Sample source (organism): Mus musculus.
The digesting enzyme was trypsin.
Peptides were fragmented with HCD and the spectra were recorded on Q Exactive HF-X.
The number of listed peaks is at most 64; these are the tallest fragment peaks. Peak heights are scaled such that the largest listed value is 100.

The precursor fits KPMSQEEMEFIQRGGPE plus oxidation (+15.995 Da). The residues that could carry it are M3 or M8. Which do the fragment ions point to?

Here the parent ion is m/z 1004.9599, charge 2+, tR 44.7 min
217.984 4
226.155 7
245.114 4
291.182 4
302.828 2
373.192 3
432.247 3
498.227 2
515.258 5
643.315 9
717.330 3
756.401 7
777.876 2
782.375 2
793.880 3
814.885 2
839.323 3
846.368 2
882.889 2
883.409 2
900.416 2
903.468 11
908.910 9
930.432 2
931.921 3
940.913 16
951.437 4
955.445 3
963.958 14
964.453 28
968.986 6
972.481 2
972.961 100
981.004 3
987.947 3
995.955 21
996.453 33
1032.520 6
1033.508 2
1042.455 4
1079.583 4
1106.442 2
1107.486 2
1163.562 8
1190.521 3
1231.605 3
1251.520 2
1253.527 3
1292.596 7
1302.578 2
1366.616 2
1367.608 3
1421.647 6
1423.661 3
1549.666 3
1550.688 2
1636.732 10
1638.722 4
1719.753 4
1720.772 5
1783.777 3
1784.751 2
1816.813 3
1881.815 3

Ion evidence (y10 at 1163.562, y11 at 1292.596 and y14 at 1636.732) fits M3, not M8. So it is M3: KPM(ox)SQEEMEFIQRGGPE.

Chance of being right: 0.99
Assigned peaks:
b2 226.16
y2 245.11
b3 373.19
y5-NH3 498.23
y5 515.26
y6 643.32
b6 717.33
y7 756.40
b7-CH4SO 782.38
b7 846.37
y8 903.47
y16-CH4SO²⁺ 908.91
y16-H2O²⁺ 931.92
y16²⁺ 940.91
p-CH4SO²⁺ 972.96
p-H2O²⁺ 995.96
p-NH3²⁺ 996.45
y9 1032.52
b9-CH4SO 1042.46
b9 1106.44
y10 1163.56
b10 1253.53
y11 1292.60
b11 1366.62
b11+i 1367.61
y12 1421.65
y14 1636.73
y15 1783.78
y16-CH4SO 1816.81